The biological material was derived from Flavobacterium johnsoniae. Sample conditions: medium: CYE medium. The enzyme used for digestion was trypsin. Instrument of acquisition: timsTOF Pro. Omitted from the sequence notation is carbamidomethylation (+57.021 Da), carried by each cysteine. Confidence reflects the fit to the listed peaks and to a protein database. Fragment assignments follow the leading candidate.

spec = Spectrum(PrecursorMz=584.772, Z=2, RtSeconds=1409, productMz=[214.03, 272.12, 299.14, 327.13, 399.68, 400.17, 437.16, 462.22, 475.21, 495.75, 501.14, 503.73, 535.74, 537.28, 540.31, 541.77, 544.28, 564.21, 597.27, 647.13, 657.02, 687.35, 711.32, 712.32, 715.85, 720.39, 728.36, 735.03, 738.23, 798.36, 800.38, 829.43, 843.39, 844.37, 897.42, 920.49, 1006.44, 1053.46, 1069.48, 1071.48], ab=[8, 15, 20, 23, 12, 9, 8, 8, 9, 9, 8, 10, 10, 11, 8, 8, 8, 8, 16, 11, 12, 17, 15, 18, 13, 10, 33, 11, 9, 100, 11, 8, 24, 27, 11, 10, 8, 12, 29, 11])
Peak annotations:
597.27	y4
711.32	y5 +N
798.36	y6 +S
399.68	y6²⁺
897.42	y7 +V
1069.48	y9 +GD
272.12	b3 +VGD
Interpretation: VGDVSNYQMR
Conf.: 99%
Mods: none | Formula: C48H77N15O17S | Backbone bonds with an ion: 5 of 9 | Measured neutral mass: 1167.529 Da